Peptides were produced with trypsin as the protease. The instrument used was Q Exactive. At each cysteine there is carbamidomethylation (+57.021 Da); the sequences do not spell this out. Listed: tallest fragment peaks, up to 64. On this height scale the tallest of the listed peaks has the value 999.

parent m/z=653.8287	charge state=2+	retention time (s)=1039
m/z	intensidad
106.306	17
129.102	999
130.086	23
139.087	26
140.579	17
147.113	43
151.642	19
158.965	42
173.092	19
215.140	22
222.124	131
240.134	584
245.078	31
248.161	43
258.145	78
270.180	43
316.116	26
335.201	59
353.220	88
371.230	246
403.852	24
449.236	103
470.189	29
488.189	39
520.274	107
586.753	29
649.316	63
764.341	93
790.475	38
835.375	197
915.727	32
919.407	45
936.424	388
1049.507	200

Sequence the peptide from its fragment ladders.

Precursor (2+) at m/z 653.8287: neutral mass 1305.643 Da.

Reading from the C-terminal end, the y series starts at water plus a proton (19.018):
y1 147.113: +128.095 = K
y2 248.161: +101.048 = T
y4 449.236: +201.075 = maybe N + S; order not shown
y5 520.274: +71.038 = A
y6 649.316: +129.042 = E
y7 764.341: +115.025 = D
y8 835.375: +71.034 = A
y9 936.424: +101.049 = T
y10 1049.507: +113.083 = L/I
Going from the last y ion to the whole peptide (MH+): 257.14 = maybe E + K, or R + T; order not shown

b series, N-terminal residue first, counted from a proton (1.007):
b2 258.145: +257.138 = maybe E + K, or R + T; order not shown
b3 371.230: +113.085 = L/I

The steps fix {257.138}LTADEA{201.075}TK, where a mass stands for residues that they leave open. L = Leu or Ile.

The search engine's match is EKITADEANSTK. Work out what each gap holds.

257.138 = EK (calculated 257.138)
201.075 = NS (calculated 201.075)
Total: 1305.641 Da calculated, 1305.643 Da from the precursor.

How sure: confident
Fragment ions: y1-H2O (129.102); y1-NH3 (130.086); y1 (147.113); internal TA (173.092); internal IT (215.140); b2-H2O (240.134); internal DE (245.078); y2 (248.161); b2 (258.145); internal ADE (316.116); b3-H2O (353.220); b3 (371.230); y4 (449.236); y5 (520.274); y6 (649.316); y7 (764.341); y8 (835.375); y9-NH3 (919.407); y9 (936.424); y10 (1049.507)